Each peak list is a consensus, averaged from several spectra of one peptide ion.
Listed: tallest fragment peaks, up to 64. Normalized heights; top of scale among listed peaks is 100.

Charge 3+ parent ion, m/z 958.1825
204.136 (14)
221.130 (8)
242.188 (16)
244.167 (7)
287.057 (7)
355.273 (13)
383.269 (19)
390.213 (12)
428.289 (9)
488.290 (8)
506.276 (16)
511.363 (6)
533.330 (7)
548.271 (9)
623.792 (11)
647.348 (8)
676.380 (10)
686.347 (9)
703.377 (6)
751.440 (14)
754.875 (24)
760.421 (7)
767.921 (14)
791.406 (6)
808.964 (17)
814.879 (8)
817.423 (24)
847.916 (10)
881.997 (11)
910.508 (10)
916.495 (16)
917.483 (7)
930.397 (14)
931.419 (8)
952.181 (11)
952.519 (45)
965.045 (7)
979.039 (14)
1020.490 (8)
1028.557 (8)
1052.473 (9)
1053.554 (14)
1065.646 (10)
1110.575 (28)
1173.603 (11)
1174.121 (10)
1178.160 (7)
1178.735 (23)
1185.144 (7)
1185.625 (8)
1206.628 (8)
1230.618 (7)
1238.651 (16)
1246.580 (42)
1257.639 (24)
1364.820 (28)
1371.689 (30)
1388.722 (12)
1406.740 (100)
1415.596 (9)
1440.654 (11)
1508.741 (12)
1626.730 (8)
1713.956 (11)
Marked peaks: 390.21 -> y3 +SQR; 703.38 -> y6 +ALE; 817.42 -> y7 +N; 916.50 -> y8 +V; 1053.55 -> y9 +H; 1110.58 -> y10 +G; 1257.64 -> y11 +F; 1371.69 -> y12 +N; 686.35 -> y12^2+; 1508.74 -> y13 +H; 754.88 -> y13^2+; 847.92 -> y14^2+ +W; 1065.65 -> b11; 533.33 -> b11^2+; 1178.74 -> b12 +L; 1364.82 -> b13 +W; 751.44 -> b14^2+ +H; 882.00 -> b16^2+ +NF; 910.51 -> b17^2+ +G; 979.04 -> b18^2+ +H; 952.18 -> precursor-H2O^3+; 952.52 -> precursor-NH3^3+
Suggested sequence: SGLRLPALSLGLWHNFGHVNALESQR - very likely, 90%
Mods: none; Share of listed intensity explained: 41%; From protein: L-glyceraldehyde 3-phosphate reductase (gpr, Q46851); Residues: 21-46; Species: Escherichia coli

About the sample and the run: Derived from Escherichia coli. Fragmentation mode: HCD.